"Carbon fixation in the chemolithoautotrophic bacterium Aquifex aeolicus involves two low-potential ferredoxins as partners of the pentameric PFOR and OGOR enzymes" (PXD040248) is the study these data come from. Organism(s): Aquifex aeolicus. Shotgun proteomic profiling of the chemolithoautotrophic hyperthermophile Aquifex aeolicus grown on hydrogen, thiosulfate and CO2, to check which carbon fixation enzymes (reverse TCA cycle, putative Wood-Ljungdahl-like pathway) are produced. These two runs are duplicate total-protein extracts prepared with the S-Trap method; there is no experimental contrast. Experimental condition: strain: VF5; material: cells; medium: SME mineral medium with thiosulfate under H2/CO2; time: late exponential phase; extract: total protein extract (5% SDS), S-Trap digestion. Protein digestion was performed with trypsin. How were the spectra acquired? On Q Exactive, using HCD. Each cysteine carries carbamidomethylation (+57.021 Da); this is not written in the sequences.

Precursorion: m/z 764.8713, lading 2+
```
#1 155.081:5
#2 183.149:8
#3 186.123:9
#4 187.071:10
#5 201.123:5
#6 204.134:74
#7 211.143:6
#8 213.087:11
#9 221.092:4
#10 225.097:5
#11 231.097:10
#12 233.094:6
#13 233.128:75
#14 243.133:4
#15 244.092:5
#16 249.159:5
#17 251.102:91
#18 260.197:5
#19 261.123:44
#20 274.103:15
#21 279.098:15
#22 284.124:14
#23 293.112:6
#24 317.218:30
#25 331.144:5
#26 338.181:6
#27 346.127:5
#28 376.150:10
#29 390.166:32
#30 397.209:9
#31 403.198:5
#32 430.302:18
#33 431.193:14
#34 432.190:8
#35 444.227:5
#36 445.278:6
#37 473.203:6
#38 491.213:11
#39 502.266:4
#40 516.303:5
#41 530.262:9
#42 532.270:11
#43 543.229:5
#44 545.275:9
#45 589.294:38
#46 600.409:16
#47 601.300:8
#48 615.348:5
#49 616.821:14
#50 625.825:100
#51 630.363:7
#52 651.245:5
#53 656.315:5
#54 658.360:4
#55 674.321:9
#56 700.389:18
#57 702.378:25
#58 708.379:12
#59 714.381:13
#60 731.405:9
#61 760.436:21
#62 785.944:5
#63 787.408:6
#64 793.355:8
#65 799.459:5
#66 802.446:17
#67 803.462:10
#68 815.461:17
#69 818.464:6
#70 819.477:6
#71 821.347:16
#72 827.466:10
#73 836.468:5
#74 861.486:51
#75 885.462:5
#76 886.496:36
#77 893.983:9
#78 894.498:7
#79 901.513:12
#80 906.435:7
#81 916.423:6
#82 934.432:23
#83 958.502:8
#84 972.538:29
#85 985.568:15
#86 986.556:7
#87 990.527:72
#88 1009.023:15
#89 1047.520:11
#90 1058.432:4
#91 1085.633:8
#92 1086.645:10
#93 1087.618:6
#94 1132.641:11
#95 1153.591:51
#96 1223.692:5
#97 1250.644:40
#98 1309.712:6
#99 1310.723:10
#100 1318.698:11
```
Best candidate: DYPYETCGLLIGK
Confidence in the match: 0.99
Modifications: only the fixed ones; Monoisotopic mass: 1527.7279 Da; Error: +0.1 ppm; Bonds covered: 9 of 12; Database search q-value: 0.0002; Source protein: MPN domain-containing protein (aq_1691, O67597); Protein's organism: Aquifex aeolicus
Ion assignments: y11++ at 625.825; a2+ at 251.102; internal-YP-CO at 233.128; y2+ at 204.134; y9+ at 990.527; y10+ at 1153.591; y8+ at 861.486; internal-YP at 261.123; y11+ at 1250.644; internal-PYE at 390.166; y3+ at 317.218; y7+ at 760.436; y4+ at 430.302; y6+ at 600.409; b2+ at 279.098; y11-H2O++ at 616.821; internal-PYET at 491.213; internal-ET-H2O at 213.087; internal-ET at 231.097; b3+ at 376.150; y2-H2O+ at 186.123; internal-TCGL at 432.190; internal-YE at 293.112; internal-CGL at 331.144; internal-CGLL at 444.227; internal-PYETC at 651.245
Likely co-fragmented peptide: SGETEDTFISHLAVATNAGQIK, charge 3, m/z 763.72; its peaks: y2+ at 260.197; b3+ at 274.103; y4+ at 445.278; y7+ at 731.405; y8+ at 802.446; y9+ at 901.513; y11+ at 1085.633; y13+ at 1309.712